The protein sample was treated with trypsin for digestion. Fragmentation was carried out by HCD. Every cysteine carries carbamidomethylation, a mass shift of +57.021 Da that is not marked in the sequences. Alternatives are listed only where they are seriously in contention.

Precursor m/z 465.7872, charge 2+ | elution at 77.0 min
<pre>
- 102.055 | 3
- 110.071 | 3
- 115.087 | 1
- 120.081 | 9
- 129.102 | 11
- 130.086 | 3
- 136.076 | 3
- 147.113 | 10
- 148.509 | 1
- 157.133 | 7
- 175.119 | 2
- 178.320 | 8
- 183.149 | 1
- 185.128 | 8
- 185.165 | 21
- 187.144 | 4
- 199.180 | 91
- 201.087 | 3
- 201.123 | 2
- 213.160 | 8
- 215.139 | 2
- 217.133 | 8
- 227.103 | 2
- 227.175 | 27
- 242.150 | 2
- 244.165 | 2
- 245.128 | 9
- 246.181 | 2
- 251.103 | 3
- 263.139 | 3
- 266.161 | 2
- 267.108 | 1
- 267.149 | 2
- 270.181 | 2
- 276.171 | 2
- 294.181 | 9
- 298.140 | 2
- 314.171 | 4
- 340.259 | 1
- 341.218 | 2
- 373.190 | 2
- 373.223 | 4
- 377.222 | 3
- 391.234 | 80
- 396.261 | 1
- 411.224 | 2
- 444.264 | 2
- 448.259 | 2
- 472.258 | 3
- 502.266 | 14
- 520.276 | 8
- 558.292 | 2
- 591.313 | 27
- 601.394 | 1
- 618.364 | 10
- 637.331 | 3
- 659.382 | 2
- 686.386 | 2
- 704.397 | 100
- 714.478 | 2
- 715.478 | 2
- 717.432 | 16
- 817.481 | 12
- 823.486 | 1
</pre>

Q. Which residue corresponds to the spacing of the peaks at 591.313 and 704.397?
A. The spacing of 113.084 matches leucine or isoleucine (L/I), whose residue mass is 113.084.

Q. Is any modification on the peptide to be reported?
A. No, none to report.

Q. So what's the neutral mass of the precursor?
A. 929.560 Da, i.e. (m/z − 1.00728) × 2.

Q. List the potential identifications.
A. LILAEPFK
How sure: 99%

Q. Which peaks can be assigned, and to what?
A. 102.055 Imm-E, 120.081 Imm-F, 129.102 y1-H2O, 130.086 y1-NH3, 147.113 y1, 157.133 int LA-CO, 185.128 int LA, 199.180 a2, 201.087 int AE, 217.133 int PF-CO, 227.103 int EP, 227.175 b2, 245.128 int PF, 276.171 y2-H2O, 294.181 y2, 298.140 int AEP, 314.171 int LAE, 340.259 b3, 373.223 y3-H2O, 391.234 y3, 411.224 int LAEP, 502.266 y4-H2O, 520.276 y4, 591.313 y5, 686.386 y6-H2O, 704.397 y6, 817.481 y7